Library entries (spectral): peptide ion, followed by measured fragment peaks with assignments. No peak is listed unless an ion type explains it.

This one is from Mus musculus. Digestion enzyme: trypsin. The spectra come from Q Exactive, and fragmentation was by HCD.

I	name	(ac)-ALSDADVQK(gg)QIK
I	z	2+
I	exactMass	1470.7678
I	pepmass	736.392
129.1025 / 0.19 y(1)-H2O
130.0866 / 0.22 y(1)-NH3
147.1131 / 0.36 y(1)
173.1285 / 0.05 int. LS-CO
187.0724 / 0.04 int. DA
201.1229 / 0.06 int. LS
203.0665 / 0.13 int. SD
227.1388 / 1.00 b(2)
260.1971 / 0.19 y(2)
274.1034 / 0.06 int. SDA
296.1622 / 0.06 b(3)-H2O
298.1384 / 0.21 int. LSD-H2O
302.0966 / 0.05 int. DAD
314.1703 / 0.24 b(3)
316.1516 / 0.18 int. LSD
370.2458 / 0.04 y(3)-H2O
371.2329 / 0.04 y(3)-NH3
387.1857 / 0.04 int. LSDA
388.2564 / 0.14 y(3)
389.1308 / 0.28 int. SDAD
411.1886 / 0.07 b(4)-H2O
429.1996 / 0.07 b(4)
484.2866 / 0.07 int. K(gg)QI
500.2341 / 0.07 b(5)
522.2975 / 0.07 y(8)++
612.3460 / 0.05 int. QK(gg)QI
614.3171 / 0.04 y(10)-H2O++
615.2602 / 0.05 b(6)
623.3234 / 0.17 y(10)++
630.3950 / 0.40 y(4)
679.8686 / 0.07 y(11)++
727.3938 / 0.07 p-H2O++
741.4256 / 0.16 y(5)-NH3
758.4506 / 0.42 y(5)
857.5261 / 0.32 y(6)
972.5443 / 0.57 y(7)
1043.5872 / 0.47 y(8)
1158.6165 / 0.41 y(9)
1245.6515 / 0.57 y(10)
Reliability: near certain

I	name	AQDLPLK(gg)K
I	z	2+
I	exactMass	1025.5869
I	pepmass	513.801
84.0449 / 0.09 immonium Q-NH3
84.0812 / 1.00 immonium K-NH3
86.0969 / 0.35 immonium L/I
101.0712 / 0.04 immonium Q
129.1023 / 0.40 y(1)-H2O
130.0861 / 0.13 y(1)-NH3
147.1126 / 0.33 y(1)
183.0764 / 0.17 b(2)-NH3
200.1031 / 0.22 b(2)
298.1028 / 0.03 b(3)-NH3
315.1295 / 0.31 b(3)
389.2499 / 0.09 y(2)
453.2832 / 0.11 int. PLK(gg)
454.2316 / 0.19 int. QDLP
504.7948 / 0.07 p-H2O++
505.2901 / 0.09 p-NH3++
599.3860 / 0.40 y(4)
712.4700 / 0.09 y(5)
827.4975 / 0.20 y(6)
880.4826 / 0.03 b(7)
Reliability: near certain

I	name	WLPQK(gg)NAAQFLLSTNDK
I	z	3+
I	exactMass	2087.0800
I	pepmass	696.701
147.1128 / 0.04 y(1)
159.0915 / 0.21 immonium W
226.1183 / 0.15 int. PQ
227.1739 / 0.03 int. LL
233.1643 / 0.06 int. FL-CO
261.1586 / 0.04 int. FL
262.1397 / 0.11 y(2)
272.1752 / 1.00 a(2)
300.1701 / 0.28 b(2)
359.1569 / 0.03 y(3)-NH3
376.1823 / 0.12 y(3)
468.2522 / 0.12 int. PQK(gg)
477.2295 / 0.19 y(4)
564.2610 / 0.48 y(5)
653.3326 / 0.12 int. PQK(gg)NA
677.3469 / 0.51 y(6)
724.3705 / 0.18 int. PQK(gg)NAA
790.4288 / 0.33 y(7)
837.9246 / 0.04 y(14)-NH3++
894.9663 / 0.44 y(15)++
937.4999 / 0.34 y(8)
1048.5353 / 0.05 y(9)-NH3
1065.5544 / 0.12 y(9)
1136.5941 / 0.14 y(10)
1563.8022 / 0.05 y(13)
Reliability: near certain